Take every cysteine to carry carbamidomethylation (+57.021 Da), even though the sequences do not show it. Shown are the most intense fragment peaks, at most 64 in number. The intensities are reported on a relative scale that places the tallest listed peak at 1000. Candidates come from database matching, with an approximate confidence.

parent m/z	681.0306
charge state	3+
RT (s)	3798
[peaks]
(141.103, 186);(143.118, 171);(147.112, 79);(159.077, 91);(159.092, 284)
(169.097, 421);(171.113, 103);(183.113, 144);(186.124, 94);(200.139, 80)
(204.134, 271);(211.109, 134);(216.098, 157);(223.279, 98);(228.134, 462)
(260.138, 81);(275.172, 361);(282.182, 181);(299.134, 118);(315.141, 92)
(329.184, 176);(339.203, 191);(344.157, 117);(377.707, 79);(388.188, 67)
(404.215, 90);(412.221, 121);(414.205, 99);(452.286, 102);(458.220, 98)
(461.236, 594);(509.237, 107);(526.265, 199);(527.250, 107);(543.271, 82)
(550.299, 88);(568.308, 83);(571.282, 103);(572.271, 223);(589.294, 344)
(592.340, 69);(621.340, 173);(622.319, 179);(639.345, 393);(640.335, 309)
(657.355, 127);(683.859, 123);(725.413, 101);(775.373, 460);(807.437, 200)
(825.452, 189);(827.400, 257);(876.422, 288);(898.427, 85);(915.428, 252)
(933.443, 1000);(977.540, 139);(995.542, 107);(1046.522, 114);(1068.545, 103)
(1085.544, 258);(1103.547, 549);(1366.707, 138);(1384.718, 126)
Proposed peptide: LNTGASIPAIGLGTWQGEAGK [near certain, 99%]
Modifications: none; Monoisotopic mass: 2040.0640 Da; Error: +2.9 ppm; Matched intensity: 83%; Bonds covered: 15 of 20; From protein: NADP-dependent oxidoreductase domain-containing protein (BJF96_g9469, A0A2J8DSQ4); Species: Verticillium dahliae; Measured neutral mass: 2040.070 Da
Assignments: 141.103 internal PA-CO, 143.118 internal IG-CO, 147.112 y1, 159.077 internal TG, 159.092 Imm-W, 169.097 internal PA, 171.113 internal IG, 186.124 y2-H2O, 200.139 a2, 204.134 y2, 211.109 b2-NH3, 216.098 internal NT, 228.134 b2, 275.172 y3, 282.182 internal IPA, 329.184 b3, 339.203 internal PAIG, 344.157 internal NTGA, 388.188 y7²⁺, 404.215 y4, 452.286 internal PAIGL, 458.220 y9-H2O²⁺, 461.236 y5, 526.265 b6-H2O, 527.250 b6-NH3, 543.271 y11-H2O²⁺, 571.282 y6-H2O, 572.271 y6-NH3, 589.294 y6, 639.345 b7-H2O, 640.335 b7-NH3, 657.355 b7, 683.859 y14-H2O²⁺, 775.373 y7, 807.437 b9-H2O, 825.452 b9, 876.422 y8, 915.428 y9-H2O, 933.443 y9, 977.540 b11-H2O, 995.542 b11, 1046.522 y10, 1085.544 y11-H2O, 1103.547 y11, 1366.707 y14-H2O, 1384.718 y14

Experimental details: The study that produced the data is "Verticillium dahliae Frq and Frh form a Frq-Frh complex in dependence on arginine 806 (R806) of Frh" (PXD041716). Biological source: Verticillium dahliae JR2. Digestion enzyme: trypsin. The mass spectrometer used was Q Exactive HF, with HCD as the fragmentation method.